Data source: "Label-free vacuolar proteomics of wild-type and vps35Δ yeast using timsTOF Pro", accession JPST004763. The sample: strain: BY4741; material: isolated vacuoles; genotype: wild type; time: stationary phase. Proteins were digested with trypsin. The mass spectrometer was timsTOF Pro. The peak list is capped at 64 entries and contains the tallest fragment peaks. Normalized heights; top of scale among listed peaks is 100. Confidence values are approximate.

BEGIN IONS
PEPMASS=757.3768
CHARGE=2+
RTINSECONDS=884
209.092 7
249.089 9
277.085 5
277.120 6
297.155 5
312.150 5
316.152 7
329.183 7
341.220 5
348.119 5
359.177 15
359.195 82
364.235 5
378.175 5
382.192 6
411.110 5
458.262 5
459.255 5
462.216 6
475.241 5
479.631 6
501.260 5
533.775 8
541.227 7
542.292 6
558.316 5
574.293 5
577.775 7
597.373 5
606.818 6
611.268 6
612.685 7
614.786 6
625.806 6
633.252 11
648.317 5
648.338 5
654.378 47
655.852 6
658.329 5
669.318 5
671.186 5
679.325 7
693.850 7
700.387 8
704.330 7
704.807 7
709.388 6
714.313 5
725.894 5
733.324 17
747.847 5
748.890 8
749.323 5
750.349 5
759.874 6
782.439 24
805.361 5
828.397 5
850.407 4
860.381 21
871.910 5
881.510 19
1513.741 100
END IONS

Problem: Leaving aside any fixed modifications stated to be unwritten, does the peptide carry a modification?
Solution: Yes, namely oxidation on M1.

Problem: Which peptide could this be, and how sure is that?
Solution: M(ox)EADGLVQPVVPDK 99%

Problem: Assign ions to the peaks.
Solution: y3 = 359.195; y4 = 458.262; y6 = 654.378; y7 = 782.439; y8 = 881.510; b2 = 277.085; b3 = 348.119; b6 = 633.252; b8 = 860.381; b7-H2O = 714.313; a2 = 249.089; int LVQ = 341.220